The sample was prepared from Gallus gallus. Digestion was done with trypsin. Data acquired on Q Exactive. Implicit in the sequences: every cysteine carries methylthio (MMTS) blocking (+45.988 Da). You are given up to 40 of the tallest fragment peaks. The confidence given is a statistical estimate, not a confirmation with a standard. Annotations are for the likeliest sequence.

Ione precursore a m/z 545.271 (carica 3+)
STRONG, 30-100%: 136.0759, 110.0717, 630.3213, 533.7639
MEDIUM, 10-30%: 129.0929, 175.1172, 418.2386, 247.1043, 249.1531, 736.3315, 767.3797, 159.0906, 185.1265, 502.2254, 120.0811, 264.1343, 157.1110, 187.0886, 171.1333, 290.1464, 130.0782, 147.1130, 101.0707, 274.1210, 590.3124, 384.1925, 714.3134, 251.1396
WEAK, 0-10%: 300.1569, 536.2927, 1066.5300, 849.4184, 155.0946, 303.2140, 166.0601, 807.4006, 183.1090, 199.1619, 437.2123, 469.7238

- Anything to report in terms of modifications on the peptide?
  No.

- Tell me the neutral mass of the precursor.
  The calculation (m/z − 1.00728) × 3 returns 1632.791 Da.

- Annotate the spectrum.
  a1 (101.0707) | immonium H (110.0717) | immonium Y (136.0759) | y1 (147.1130) | a2 (264.1343) | b2-H2O (274.1210) | internal-IGE (300.1569) | y2 (303.2140) | y6²⁺ (384.1925) | y3 (418.2386) | internal-GEIH (437.2123) | y9²⁺ (533.7639) | y10²⁺ (590.3124) | y5 (630.3213) | b6-H2O (736.3315) | y6 (767.3797) | b7-H2O (849.4184) | y9 (1066.5300)

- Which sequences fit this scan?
  QYYIGEIHPDDRK
Posterior probability: 0.99

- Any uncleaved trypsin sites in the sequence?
  1 in total, after R12.

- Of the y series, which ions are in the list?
  y1, y2, y3, y5, y6, y9 and y10.

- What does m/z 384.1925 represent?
  For m/z 384.1925, the assignment is y6²⁺: the last 6 residues (HPDDRK), charge 2+.